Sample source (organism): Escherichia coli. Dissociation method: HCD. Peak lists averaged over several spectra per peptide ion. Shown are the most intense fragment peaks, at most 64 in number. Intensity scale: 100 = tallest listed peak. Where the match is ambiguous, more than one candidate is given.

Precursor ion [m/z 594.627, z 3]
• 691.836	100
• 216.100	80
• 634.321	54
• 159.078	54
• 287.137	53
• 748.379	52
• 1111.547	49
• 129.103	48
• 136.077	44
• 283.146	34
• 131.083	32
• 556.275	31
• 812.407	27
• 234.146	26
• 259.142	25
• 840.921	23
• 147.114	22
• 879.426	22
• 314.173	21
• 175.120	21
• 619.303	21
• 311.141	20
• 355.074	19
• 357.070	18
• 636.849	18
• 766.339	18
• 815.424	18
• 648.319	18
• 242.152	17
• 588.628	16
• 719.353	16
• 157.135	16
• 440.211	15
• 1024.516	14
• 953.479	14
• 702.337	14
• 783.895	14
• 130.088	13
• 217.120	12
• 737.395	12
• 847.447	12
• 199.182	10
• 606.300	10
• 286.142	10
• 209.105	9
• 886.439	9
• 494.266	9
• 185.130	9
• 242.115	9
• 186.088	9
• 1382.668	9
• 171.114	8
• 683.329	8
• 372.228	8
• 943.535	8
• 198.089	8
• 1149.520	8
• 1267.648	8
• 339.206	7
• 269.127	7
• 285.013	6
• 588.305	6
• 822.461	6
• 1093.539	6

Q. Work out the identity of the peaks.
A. {"129.103": "y1-18", "130.088": "y1-17", "131.083": "a2", "136.077": "immonium Y", "147.114": "y1", "157.135": "internal AI-28", "159.078": "b2", "185.130": "internal AI", "186.088": "internal GGA", "198.089": "b3-18", "216.100": "b3", "217.120": "y2-17", "234.146": "y2", "242.152": "internal GAI", "259.142": "a4", "269.127": "b4-18", "286.142": "internal IDG", "287.137": "b4", "494.266": "y4", "556.275": "y10^2", "588.628": "parent-18^3", "634.321": "y12^2", "683.329": "y13-17^2", "691.836": "y13^2", "737.395": "y6", "748.379": "y14^2", "783.895": "y15^2", "812.407": "y16^2", "840.921": "y17^2", "953.479": "y8", "1024.516": "y9", "1093.539": "y10-18", "1111.547": "y10", "1267.648": "y12", "1382.668": "y13"}

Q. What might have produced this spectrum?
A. TGGAIDGVSATDRSPYSK, 99%